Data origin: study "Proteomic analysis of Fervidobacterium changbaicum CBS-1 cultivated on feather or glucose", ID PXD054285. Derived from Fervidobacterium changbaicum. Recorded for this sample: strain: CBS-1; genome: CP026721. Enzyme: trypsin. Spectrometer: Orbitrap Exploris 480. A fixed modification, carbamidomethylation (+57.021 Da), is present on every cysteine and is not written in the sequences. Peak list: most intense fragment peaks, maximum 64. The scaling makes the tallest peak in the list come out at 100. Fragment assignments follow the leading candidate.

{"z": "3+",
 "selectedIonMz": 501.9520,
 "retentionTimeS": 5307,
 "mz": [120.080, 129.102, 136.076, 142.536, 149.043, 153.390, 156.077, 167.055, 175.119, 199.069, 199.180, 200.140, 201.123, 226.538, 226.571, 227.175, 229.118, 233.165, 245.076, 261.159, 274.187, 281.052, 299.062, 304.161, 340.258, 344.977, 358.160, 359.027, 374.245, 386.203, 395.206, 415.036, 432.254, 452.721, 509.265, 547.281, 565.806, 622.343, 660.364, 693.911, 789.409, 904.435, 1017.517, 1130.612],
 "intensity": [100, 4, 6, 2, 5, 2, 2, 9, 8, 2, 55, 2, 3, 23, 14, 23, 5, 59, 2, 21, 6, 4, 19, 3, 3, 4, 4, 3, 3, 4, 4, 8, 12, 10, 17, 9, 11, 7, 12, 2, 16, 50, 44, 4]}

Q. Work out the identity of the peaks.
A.
- 175.12: y1
- 304.16: y2
- 432.25: y3
- 547.28: y4
- 660.36: y5
- 789.41: y6
- 395.21: y6++
- 904.44: y7
- 452.72: y7++
- 1017.52: y8
- 509.27: y8++
- 1130.61: y9
- 565.81: y9++
- 622.34: y10++
- 261.16: b2
- 374.25: b3
- 386.20: y6-H2O++
- 233.17: a2
- 199.18: int. LL-CO
- 201.12: int. ID-CO
- 227.18: int. LL
- 229.12: int. ID
- 245.08: int. DE
- 340.26: int. LLI
- 358.16: int. IDE
- 120.08: F immonium

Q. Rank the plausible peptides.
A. FLLIIDELDKER
Certainty: 0.99
Close rivals: none in contention

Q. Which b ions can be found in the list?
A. b2 and b3.

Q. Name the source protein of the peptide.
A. ATPase (CBS1_08875, A0ABX5QVJ1), residues 170 to 181.

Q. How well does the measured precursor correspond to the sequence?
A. The calculated m/z is 501.9521, so the error is -0.2 ppm.

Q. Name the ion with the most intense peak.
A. That's F immonium at m/z 120.080, in other words the immonium ion of phenylalanine.